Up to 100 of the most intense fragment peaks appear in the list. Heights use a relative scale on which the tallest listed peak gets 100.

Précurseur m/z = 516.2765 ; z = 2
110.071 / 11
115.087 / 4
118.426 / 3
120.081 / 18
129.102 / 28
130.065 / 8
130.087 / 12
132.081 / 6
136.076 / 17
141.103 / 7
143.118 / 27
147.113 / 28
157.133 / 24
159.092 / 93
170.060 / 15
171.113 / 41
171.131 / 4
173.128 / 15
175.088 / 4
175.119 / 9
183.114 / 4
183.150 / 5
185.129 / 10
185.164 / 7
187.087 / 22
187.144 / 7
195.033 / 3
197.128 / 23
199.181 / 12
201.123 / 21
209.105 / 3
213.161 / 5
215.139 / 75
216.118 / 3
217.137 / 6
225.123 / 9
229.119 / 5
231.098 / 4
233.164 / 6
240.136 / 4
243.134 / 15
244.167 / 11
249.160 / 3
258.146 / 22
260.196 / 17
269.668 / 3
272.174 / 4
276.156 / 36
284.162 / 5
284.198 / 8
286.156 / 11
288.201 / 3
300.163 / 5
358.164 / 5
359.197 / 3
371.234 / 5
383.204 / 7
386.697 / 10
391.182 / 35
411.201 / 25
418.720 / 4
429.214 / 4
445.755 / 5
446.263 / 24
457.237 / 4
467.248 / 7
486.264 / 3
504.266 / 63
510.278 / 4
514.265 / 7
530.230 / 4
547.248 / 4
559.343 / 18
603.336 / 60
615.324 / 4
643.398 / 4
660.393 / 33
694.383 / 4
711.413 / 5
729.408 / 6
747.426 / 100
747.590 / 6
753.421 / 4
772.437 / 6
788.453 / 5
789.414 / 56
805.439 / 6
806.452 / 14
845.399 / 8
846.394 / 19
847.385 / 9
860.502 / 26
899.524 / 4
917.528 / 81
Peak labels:
mz,ion
147.113,y1 +K
276.156,y2 +E
391.182,y3 +D
504.266,y4 +I
603.336,y5 +V
789.414,y6 +W
243.134,b2 +EL
429.214,b3 +W
129.102,y1-H2O
130.087,y1-NH3
258.146,y2-H2O
386.697,y6-NH3++
225.123,b2-H2O
411.201,b3-H2O
215.139,a2
358.164,internal-IDE
514.265,internal-WVID
159.092,W immonium
Best match: ELWVIDEK - almost certain
Mods: none
Calculated mass: 1030.5335 Da
Error: +4.8 ppm
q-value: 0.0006
Source protein: Electron transfer flavoprotein-ubiquinone oxidoreductase, mitochondrial (Etfdh, Q6UPE1)
Protein positions: 276-283
Species: Rattus norvegicus
Looks chimeric with: LGLSTLGELK (2+, m/z 515.81): b2 171.113, y2 260.196, b3 284.198, y4 446.263, y5 559.343, y6 660.393, y7 747.426, y9 917.528

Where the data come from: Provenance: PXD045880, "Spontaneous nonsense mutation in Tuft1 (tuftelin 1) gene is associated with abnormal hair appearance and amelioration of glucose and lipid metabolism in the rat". Organism(s): Rattus norvegicus. Recorded for this sample: strain: BXH6 recombinant inbred; material: liver; genotype: wild type. Digestion protease: trypsin. Run on Orbitrap Exploris 480, fragmented with HCD.